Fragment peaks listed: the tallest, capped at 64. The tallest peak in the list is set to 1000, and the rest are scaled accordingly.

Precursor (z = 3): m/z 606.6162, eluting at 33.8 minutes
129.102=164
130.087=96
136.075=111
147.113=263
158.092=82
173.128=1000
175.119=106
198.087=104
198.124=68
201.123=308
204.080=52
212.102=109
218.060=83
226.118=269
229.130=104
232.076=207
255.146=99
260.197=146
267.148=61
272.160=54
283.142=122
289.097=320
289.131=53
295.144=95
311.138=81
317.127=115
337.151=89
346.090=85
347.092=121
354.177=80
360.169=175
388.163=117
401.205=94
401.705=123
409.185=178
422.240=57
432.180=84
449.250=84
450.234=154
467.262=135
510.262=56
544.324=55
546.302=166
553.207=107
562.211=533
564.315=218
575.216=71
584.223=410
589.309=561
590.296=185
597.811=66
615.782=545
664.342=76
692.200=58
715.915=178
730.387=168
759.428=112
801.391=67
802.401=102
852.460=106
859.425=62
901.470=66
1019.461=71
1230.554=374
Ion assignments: y1 +K at 147.11 | y2 +L at 260.20 | y4 +FH at 544.32 | y6 +GE at 730.39 | y7 +E at 859.43 | y8 +C(cam) at 1019.46 | y10 +PN at 1230.55 | y10++ at 615.78 | b2 +SI at 201.12 | b3 +A at 272.16 | y1-H2O at 129.10 | y1-NH3 at 130.09 | a2 at 173.13 | int. AC(cam)G at 289.10 | int. C(cam)GV at 317.13 | int. AC(cam)GV at 388.16
Best match: SIAC(cam)GVPNC(cam)EGEFHLK
Certainty: secure, 99%
Alternatives: none in contention
PTMs: carbamidomethylation on C4 and carbamidomethylation on C9
Chemical formula: C77H120N22O25S2
Calculated mass: 1816.8236 Da
Precursor error: +1.7 ppm
Bond coverage: 9 of 15
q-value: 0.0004
From protein: Uncharacterized protein (PSYICH_LOCUS9647, A0A9P0CZT7)
Location: 30-45
Organism: Psylliodes chrysocephalus

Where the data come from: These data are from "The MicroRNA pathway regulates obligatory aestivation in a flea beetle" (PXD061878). Origin (species): Psylliodes chrysocephalus. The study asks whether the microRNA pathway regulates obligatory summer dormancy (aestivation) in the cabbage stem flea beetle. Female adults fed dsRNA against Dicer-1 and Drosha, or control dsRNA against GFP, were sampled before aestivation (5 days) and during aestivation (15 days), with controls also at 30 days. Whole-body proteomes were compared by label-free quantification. The protease here was trypsin. MS instrument: Q Exactive | fragmentation: HCD.